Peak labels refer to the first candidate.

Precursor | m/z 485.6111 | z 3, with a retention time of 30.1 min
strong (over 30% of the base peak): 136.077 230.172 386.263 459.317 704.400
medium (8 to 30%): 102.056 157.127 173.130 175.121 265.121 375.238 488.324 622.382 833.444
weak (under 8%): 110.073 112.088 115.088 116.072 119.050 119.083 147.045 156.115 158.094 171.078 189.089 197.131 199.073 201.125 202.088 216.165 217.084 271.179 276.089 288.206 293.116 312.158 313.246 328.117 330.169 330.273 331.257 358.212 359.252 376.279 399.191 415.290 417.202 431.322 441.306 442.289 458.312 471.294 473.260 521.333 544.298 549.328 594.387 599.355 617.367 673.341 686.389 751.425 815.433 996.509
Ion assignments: {"Imm-E": 102.056, "Imm-R-NH3": 112.088, "Imm-Y": 136.077, "y1-NH3": 158.094, "int. LS-CO": 173.130, "y1": 175.121, "int. ES-CO": 189.089, "int. ES-H2O": 199.073, "int. LS": 201.125, "int. ES": 217.084, "cleaved tag": 230.172, "int. YE-CO": 265.121, "y2-NH3": 271.179, "y2": 288.206, "int. YE": 293.116, "int. SEL-H2O": 312.158, "int. SEL": 330.169, "y3-NH3": 358.212, "y3": 375.238, "int. SELS": 417.202, "a2": 431.322, "b2-H2O": 441.306, "b2-NH3": 442.289, "b2": 459.317, "y4-NH3": 471.294, "y4": 488.324, "int. K(+229.16)Y": 521.333, "a3": 594.387, "y5-H2O": 599.355, "y5": 617.367, "b3": 622.382, "y6-H2O": 686.389, "y6": 704.400, "b4": 751.425, "y7-H2O": 815.433, "y7": 833.444, "y8": 996.509}
Suggested sequence: TK(+229.16)YESELSLR
Posterior probability: 99%
PTMs: a TMT 6/10/11-plex tag on K2
Formula: C61[13C]4H108N15[15N]O21
Precursor mass error: +9.3 ppm
Intensity explained: 80%
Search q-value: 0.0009

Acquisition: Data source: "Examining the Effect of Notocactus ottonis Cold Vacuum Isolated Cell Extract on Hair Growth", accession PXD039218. Experimental condition: organism: Mus musculus; material: skin; treatment: vehicle (propylene glycol, ethanol, water); time: 1 week; fraction: 4. Cleavage enzyme: trypsin. The measurements used Q Exactive as the mass spectrometer and HCD for fragmentation.